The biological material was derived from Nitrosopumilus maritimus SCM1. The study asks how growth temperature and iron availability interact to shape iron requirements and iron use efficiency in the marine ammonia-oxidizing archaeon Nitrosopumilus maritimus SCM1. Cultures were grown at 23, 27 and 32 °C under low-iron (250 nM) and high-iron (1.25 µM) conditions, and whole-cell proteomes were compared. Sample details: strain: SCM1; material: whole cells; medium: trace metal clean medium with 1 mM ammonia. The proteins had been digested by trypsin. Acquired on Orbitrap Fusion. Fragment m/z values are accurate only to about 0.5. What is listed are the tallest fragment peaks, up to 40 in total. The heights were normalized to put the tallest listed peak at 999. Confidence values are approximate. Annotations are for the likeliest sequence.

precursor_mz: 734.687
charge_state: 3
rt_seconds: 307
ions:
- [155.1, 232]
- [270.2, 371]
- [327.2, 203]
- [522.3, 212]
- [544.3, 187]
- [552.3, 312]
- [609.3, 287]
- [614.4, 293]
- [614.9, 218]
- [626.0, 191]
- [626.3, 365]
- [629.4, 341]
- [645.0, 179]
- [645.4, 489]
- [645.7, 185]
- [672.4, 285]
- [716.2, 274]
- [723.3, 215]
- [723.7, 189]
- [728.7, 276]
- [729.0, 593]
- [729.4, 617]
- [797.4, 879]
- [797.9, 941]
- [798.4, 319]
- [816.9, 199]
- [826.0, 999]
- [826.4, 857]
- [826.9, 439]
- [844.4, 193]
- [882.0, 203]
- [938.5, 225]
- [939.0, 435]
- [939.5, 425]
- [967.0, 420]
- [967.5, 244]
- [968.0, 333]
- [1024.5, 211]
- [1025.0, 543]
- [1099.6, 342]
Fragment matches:
544.3	y6
672.4	y7 +K
844.4	y9 +GD
1099.6	y12 +GPT
614.4	y13++ +K
797.4	y17++
826.0	y18++ +G
938.5	y20++ +PQ
626.3	y20+++
967.0	y21++ +G
645.4	y21+++
155.1	b2 +GP
270.2	b3 +D
327.2	b4 +G
609.3	b7 +PQG
629.4	b14++
816.9	y18-H2O++
552.3	b6 or b12++
1024.5	y22++ or y11-H2O
729.0	precursor-H2O+++
Top candidate: GPDGPQGPPGDKGPTGDKGPAGDK - 90%
PTMs: none
Formula: C92H144N28O35
Backbone bonds with an ion: 11 of 23
Protein: Collagen triple helix repeat (Nmar_0682, A9A489)
Protein's organism: Nitrosopumilus maritimus
Precursor neutral mass: 2201.039 Da